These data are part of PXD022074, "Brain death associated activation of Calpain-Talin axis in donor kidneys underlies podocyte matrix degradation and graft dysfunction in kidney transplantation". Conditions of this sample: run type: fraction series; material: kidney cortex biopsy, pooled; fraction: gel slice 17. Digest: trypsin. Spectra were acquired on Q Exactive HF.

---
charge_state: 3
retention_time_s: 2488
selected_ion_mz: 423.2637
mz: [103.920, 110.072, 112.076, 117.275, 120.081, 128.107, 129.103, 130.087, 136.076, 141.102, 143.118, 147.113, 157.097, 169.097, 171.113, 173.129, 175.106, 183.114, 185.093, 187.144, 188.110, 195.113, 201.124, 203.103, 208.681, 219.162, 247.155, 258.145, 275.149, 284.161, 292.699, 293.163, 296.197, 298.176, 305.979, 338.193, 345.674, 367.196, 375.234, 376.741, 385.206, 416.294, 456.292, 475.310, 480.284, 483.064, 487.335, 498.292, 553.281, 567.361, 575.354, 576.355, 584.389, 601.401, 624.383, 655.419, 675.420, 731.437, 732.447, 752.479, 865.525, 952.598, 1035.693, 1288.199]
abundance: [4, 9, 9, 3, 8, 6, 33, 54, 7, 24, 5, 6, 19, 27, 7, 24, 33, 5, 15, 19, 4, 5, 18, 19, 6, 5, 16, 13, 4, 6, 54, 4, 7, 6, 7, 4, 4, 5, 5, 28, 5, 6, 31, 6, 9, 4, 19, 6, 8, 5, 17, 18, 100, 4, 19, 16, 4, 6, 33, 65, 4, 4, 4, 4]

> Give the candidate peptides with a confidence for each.
TTLSLPAPAIRK (0.99)

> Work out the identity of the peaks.
129.103 [y1-H2O]; 130.087 [y1-NH3]; 141.102 [internal PA-CO]; 147.113 [y1]; 169.097 [internal PA]; 173.129 [internal LS-CO]; 175.106 [a2]; 183.114 [internal LS-H2O]; 185.093 [b2-H2O]; 201.124 [internal LS]; 203.103 [b2]; 292.699 [y5^2]; 298.176 [b3-H2O]; 376.741 [y7^2]; 385.206 [b4-H2O]; 416.294 [y3]; 487.335 [y4]; 498.292 [b5-H2O]; 567.361 [y5-NH3]; 575.354 [y11-NH3^2]; 584.389 [y5]; 655.419 [y6]; 752.479 [y7]; 952.598 [y9]

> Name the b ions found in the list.
b2.

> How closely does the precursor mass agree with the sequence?
The m/z calculates to 423.2626, so the error is +2.6 ppm.

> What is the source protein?
Phospholipid phosphatase 3 (PLPP3, O14495), residues 282 to 293.